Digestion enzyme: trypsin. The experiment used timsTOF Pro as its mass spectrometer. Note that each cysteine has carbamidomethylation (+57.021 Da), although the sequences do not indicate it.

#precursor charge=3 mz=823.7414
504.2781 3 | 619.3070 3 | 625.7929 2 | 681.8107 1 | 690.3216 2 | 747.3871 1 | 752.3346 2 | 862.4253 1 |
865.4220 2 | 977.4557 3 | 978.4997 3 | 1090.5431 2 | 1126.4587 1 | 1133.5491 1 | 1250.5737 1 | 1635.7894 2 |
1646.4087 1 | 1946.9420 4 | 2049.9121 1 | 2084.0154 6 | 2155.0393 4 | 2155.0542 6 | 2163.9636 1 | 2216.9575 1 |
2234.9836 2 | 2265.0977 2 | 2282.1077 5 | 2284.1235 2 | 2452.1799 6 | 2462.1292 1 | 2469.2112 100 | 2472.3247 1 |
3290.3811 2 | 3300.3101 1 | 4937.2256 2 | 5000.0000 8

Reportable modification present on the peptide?
No modification to report.

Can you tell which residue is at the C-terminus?
R, that is, arginine.

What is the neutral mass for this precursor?
The m/z less the proton mass (1.00728), all multiplied by 3, is 2468.202 Da.

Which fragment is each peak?
504.2781 y4, 619.3070 y5 +D, 862.4253 y7 +DK, 977.4557 y8 +D, 1090.5431 y9 +L, 1250.5737 y10 +C, 625.7929 y10++, 1946.9420 y16, 2084.0154 y17 +H, 2155.0393 y18 +A, 752.3346 b7, 865.4220 b8 +L, 978.4997 b9 +I, 2265.0977 y19-H2O, 1133.5491 y19-NH3++, 2469.2112 precursor

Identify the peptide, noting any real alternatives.
SVQAHNDLILQCLDDKDESIR - confident

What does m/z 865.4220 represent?
At m/z 865.4220: b8, corresponding to the first 8 residues (SVQAHNDL), charge 1+.